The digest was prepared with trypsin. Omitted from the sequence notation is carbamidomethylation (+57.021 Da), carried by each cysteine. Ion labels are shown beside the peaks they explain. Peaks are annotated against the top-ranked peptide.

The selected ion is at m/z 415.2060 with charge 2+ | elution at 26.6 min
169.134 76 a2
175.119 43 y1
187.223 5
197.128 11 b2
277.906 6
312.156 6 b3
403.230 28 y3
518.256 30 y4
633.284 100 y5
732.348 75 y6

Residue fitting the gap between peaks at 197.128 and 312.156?
The spacing of 115.028 matches aspartate (D), whose residue mass is 115.027.

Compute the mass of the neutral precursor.
828.397 Da, where the mass equals 2 times (m/z − 1.00728).

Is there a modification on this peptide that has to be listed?
Modifications to report: none.

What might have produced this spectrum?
{"PVDDLDR": 0.99}

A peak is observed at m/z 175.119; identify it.
The peak at m/z 175.119 comes from y1, that is, the last residue (R), charge 1+.

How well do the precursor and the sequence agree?
With a calculated m/z of 415.2061, the error comes to -0.4 ppm.

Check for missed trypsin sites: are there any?
None present.